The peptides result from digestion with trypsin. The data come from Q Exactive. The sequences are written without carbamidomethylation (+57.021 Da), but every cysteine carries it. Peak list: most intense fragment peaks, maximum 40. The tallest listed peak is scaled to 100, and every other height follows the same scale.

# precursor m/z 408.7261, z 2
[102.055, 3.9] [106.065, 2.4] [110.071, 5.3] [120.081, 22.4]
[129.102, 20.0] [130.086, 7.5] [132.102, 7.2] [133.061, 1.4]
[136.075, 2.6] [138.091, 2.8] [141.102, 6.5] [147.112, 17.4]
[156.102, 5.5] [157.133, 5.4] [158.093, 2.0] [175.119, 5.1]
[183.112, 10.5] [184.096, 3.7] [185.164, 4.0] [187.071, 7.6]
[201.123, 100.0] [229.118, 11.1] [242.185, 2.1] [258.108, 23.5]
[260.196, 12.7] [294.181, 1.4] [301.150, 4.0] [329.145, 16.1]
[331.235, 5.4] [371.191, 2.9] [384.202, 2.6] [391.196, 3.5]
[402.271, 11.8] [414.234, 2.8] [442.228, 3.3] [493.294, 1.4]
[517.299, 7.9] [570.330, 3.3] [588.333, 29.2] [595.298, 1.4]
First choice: DLADAALK, probability 50% / DLADAAIK, probability 50%
Precursor neutral mass: 815.438 Da
Peak labels, taking the likeliest candidate: 147.112: y1, 260.196: y2, 331.235: y3, 402.271: y4, 517.299: y5, 588.333: y6, 229.118: b2, 129.102: y1-H2O, 130.086: y1-NH3, 242.185: y2-H2O, 201.123: a2, 187.071: int. AD, 258.108: int. ADA, 329.145: int. ADAA, 371.191: int. LADA